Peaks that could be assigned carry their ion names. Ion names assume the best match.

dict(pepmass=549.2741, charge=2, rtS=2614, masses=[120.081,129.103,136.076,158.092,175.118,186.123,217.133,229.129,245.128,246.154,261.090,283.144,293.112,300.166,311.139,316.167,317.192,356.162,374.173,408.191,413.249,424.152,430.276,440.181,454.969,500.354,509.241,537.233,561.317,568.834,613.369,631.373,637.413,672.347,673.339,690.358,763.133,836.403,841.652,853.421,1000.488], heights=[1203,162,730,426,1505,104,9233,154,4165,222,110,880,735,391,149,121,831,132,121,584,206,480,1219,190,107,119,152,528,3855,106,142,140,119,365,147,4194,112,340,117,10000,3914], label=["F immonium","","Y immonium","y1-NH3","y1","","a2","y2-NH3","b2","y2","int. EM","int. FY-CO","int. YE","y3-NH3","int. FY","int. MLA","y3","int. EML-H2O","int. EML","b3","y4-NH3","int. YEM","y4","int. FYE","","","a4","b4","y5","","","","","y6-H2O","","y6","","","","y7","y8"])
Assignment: PFYEMLAAR [high, 99%]
Precursor error: -3.6 ppm | Share of listed intensity explained: 96% | Bonds covered: 8 of 8

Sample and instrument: Source species: Homo sapiens. Tandem mass spectra were obtained by HCD.